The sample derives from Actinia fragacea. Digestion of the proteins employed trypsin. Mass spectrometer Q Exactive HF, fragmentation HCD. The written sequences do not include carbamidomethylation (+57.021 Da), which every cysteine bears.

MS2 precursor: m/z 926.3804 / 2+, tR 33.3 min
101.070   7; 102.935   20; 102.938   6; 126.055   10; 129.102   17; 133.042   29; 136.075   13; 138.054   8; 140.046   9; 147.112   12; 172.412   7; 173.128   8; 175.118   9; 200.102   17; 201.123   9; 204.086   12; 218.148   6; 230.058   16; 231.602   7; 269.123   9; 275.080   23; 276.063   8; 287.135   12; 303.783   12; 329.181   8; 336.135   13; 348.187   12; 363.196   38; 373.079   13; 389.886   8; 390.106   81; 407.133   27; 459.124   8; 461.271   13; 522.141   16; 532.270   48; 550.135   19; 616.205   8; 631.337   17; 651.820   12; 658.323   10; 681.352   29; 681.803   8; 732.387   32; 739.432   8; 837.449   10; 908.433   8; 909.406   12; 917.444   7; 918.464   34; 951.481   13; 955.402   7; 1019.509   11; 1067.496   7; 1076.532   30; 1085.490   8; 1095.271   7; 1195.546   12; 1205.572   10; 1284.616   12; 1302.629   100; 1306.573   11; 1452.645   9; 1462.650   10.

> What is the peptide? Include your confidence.
  CNDCPEGTWTVGQEAK - very strong, 99%

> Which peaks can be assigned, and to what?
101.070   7 Q immonium; 102.935   20 none; 102.938   6 none; 126.055   10 none; 129.102   17 y1-H2O; 133.042   29 a1; 136.075   13 none; 138.054   8 none; 140.046   9 none; 147.112   12 y1; 172.412   7 none; 173.128   8 none; 175.118   9 none; 200.102   17 none; 201.123   9 y2-NH3; 204.086   12 none; 218.148   6 y2; 230.058   16 none; 231.602   7 none; 269.123   9 none; 275.080   23 b2; 276.063   8 int. DC; 287.135   12 none; 303.783   12 none; 329.181   8 y3-H2O; 336.135   13 none; 348.187   12 none; 363.196   38 none; 373.079   13 b3-NH3; 389.886   8 none; 390.106   81 b3; 407.133   27 none; 459.124   8 none; 461.271   13 none; 522.141   16 a4; 532.270   48 y5; 550.135   19 b4; 616.205   8 none; 631.337   17 y6; 651.820   12 y12(2+); 658.323   10 none; 681.352   29 none; 681.803   8 none; 732.387   32 y7; 739.432   8 none; 837.449   10 none; 908.433   8 none; 909.406   12 none; 917.444   7 none; 918.464   34 y8; 951.481   13 none; 955.402   7 none; 1019.509   11 y9; 1067.496   7 none; 1076.532   30 y10; 1085.490   8 none; 1095.271   7 none; 1195.546   12 none; 1205.572   10 y11; 1284.616   12 y12-H2O; 1302.629   100 y12; 1306.573   11 none; 1452.645   9 none; 1462.650   10 y13.

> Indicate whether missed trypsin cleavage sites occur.
Zero.

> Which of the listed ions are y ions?
y1, y2, y5, y6, y7, y8, y9, y10, y11, y12 and y13.

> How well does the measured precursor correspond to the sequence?
The mass error is -5.5 ppm, as the calculated m/z is 926.3855.

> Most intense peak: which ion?
The signal at m/z 1302.629 corresponds to y12, namely the last 12 residues (PEGTWTVGQEAK), charge 1+.